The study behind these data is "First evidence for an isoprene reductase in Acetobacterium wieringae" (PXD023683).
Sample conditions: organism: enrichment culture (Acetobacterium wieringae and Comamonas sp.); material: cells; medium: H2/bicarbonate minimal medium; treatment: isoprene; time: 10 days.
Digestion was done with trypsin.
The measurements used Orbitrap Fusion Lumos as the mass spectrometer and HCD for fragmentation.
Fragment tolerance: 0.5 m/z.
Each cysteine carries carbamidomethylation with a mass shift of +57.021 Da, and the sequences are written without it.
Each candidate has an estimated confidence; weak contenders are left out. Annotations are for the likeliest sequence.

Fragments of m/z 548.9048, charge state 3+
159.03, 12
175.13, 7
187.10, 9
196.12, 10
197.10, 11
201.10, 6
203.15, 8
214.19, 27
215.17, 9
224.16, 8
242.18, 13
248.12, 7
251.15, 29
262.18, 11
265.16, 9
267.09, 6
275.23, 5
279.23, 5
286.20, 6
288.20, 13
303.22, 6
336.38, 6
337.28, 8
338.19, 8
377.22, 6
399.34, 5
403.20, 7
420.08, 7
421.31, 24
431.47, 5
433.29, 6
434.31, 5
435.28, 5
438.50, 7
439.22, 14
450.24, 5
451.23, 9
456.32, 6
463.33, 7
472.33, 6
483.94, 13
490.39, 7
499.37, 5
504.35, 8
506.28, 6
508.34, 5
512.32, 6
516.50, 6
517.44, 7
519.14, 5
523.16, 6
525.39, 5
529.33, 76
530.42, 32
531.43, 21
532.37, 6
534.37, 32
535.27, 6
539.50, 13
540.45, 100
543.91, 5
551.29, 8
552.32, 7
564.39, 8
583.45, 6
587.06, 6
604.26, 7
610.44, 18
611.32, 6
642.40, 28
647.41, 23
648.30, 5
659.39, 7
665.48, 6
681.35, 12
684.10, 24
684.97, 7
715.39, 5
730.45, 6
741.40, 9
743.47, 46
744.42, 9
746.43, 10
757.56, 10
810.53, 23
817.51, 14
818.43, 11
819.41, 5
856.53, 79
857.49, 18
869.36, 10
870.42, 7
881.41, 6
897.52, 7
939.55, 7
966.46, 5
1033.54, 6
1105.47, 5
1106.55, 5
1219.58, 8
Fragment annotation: y_2 at 262.18 | y_3 at 377.22 | y_4 at 490.39 | y_5 at 604.26 | y_6 at 741.40 | y_8 at 1033.54 | y_8²⁺ at 517.44 | y_10 at 1219.58 | y_10²⁺ at 610.44 | y_11²⁺ at 684.10 | y_12²⁺ at 757.56 | b_2 at 279.23 | y_4-H2O at 472.33 | a_2 at 251.15
Likeliest peptide: MFFGEYEHNIDDK [90%]
Mods: none; Chemical formula: C74H101N17O24S; Calculated mass: 1643.6926 Da; Bond coverage: 9 of 12; Neutral mass: 1643.693 Da; Residues the ladder does not order: G4-E5, Y6-E7, D12-K13